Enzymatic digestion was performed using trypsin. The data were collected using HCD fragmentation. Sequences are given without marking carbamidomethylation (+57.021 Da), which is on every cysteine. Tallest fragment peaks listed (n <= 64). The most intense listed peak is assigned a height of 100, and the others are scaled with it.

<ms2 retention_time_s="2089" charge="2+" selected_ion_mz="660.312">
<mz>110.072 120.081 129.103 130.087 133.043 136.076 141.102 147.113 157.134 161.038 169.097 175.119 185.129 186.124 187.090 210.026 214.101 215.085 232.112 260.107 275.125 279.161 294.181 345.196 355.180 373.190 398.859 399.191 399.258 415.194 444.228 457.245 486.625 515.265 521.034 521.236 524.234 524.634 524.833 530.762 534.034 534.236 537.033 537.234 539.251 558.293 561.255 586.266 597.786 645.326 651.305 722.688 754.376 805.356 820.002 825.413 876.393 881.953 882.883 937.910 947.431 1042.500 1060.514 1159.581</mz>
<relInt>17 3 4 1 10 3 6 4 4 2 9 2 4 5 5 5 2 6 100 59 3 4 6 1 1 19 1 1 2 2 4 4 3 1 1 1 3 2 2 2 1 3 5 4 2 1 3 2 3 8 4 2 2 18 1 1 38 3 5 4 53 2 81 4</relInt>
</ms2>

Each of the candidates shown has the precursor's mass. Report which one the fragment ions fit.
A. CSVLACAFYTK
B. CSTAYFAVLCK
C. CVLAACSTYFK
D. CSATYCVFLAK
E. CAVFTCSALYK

CVLAACSTYFK, option C. Tally of matched b and y ions: 3 for A, 2 for B, 15 for C, 2 for D and 2 for E.

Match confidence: firm
Ion assignments: 232.112 a2; 1060.514 y9; 260.107 b2; 947.431 y8; 876.393 y7; 373.190 b3; 805.356 y6; 133.043 a1; 645.326 y5; 294.181 y2; 457.245 y3; 185.129 int. LA; 129.103 y1-H2O; 147.113 y1; 1159.581 y10; 444.228 b4; 157.134 int. LA-CO; 651.305 prec-H2O++; 120.081 imm. F; 136.076 imm. Y; 530.762 y9++; 1042.500 y9-H2O; 558.293 y4; 515.265 b5; 130.087 y1-NH3; 355.180 b3-H2O; 345.196 a3